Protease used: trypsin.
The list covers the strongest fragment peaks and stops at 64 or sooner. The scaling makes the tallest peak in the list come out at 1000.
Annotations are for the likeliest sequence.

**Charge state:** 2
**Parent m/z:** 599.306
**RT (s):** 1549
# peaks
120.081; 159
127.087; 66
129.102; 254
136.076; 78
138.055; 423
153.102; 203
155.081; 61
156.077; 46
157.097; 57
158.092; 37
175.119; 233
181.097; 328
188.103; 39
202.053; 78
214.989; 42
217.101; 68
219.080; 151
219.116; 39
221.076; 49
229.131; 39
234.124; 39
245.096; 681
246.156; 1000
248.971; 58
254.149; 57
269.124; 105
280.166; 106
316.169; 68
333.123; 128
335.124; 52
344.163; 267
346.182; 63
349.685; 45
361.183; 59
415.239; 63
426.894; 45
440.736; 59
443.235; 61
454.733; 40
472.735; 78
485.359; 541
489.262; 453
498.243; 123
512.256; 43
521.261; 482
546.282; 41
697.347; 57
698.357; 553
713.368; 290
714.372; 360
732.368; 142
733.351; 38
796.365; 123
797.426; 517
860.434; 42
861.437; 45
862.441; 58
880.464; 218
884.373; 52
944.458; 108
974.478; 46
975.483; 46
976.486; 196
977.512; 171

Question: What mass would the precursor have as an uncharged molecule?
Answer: The expression (m/z − 1.00728) × 2 evaluates to 1196.597 Da.

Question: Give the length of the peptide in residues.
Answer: Residue count: 11.

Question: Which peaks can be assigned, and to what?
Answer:
175.119: y1+ +R
246.156: y2+ +A
361.183: y3+ +D
498.243: y4+ +H
698.357: y6+ +VT
349.685: y6++
797.426: y7+ +V
944.458: y8+ +M(+15.99)
472.735: y8++
521.261: y9++ +P
157.097: b2+ +GV
254.149: b3+ +P
512.256: b10++
158.092: y1-NH3+
229.131: y2-NH3+
880.464: y8-CH4SO+
440.736: y8-CH4SO++
977.512: y9-CH4SO+
489.262: y9-CH4SO++
129.102: a2+
344.163: VPM(+15.99) internal
346.182: M(+15.99)VV internal
443.235: VPM(+15.99)V internal

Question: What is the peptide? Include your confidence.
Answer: GVPM(+15.99)VVTHDAR
Match confidence: 0.99

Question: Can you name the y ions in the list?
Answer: y1, y2, y3, y4, y6, y7, y8 and y9.